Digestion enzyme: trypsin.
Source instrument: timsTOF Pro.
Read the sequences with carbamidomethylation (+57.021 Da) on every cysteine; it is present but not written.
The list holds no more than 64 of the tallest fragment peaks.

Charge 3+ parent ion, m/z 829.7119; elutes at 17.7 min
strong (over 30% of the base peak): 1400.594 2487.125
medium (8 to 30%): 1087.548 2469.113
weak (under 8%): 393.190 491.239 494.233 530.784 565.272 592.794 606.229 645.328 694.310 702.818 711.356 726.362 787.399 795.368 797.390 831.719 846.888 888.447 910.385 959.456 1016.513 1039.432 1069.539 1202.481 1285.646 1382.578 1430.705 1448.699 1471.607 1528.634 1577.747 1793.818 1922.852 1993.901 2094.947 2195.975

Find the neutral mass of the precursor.
Neutral mass: 2486.114 Da; formula: (m/z − 1.00728) × 3.

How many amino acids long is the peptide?
25 residues in total.

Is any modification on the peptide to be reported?
No, nothing to report.

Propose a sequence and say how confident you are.
YKPAGGAAATAGAPTYEDTEATSMR 99%

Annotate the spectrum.
2487.125 = prec | 1400.594 = y12 | 1087.548 = b13 | 2195.975 = y23 | 1202.481 = y10 | 910.385 = y8 | 1577.747 = b17 | 1039.432 = y9 | 1016.513 = b12 | 565.272 = y5 | 494.233 = y4 | 1285.646 = b15 | 1993.901 = b21 | 1448.699 = b16 | 1922.852 = b20 | 795.368 = y7 | 1430.705 = b16-H2O | 1528.634 = y14 | 1793.818 = b19 | 888.447 = b10 | 1471.607 = y13 | 846.888 = b18²⁺ | 1382.578 = y12-H2O | 2094.947 = b22 | 694.310 = y6 | 787.399 = b9 | 1069.539 = b13-H2O | 645.328 = b7 | 393.190 = y3 | 592.794 = b14²⁺